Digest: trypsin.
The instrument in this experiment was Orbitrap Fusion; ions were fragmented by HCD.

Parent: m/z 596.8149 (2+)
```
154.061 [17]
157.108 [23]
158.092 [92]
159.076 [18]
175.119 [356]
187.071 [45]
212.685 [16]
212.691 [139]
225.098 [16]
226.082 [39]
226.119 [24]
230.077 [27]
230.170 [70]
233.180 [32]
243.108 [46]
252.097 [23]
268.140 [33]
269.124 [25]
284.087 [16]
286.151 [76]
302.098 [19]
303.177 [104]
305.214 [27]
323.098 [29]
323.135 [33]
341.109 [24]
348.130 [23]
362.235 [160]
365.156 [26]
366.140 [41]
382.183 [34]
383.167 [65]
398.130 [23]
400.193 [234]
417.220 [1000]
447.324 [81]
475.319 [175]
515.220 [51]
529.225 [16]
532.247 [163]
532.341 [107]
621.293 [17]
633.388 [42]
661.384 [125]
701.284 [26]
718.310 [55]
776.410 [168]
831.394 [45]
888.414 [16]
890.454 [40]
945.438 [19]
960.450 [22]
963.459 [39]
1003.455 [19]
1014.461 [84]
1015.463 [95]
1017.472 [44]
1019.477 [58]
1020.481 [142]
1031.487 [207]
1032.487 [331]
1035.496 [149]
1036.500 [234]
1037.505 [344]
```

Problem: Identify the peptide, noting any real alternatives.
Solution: (tmtpro)-GLGEDNQR
P(correct): 99%

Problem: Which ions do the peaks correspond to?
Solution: 157.11: y1-H2O; 158.09: y1-NH3; 159.08: internal GE-CO; 175.12: y1; 187.07: internal GE; 230.08: internal DN; 243.11: internal NQ; 284.09: internal GED-H2O; 286.15: y2-NH3; 302.10: internal GED; 303.18: y2; 305.21: whole tag; 362.24: b1; 400.19: y3-NH3; 417.22: y3; 447.32: a2; 475.32: b2; 515.22: y4-NH3; 532.25: y4; 532.34: b3; 633.39: a4; 661.38: b4; 701.28: y6-NH3; 718.31: y6; 776.41: b5; 831.39: y7; 890.45: b6

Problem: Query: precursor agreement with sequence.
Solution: The calculated m/z comes out at 596.8157, for an error of -1.3 ppm.

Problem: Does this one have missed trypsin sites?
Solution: The peptide contains none.

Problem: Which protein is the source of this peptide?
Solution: Alpha-mannosidase 2C1 (Man2c1, P21139), residues 200 to 207.

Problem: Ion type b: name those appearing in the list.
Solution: b1, b2, b3, b4, b5 and b6.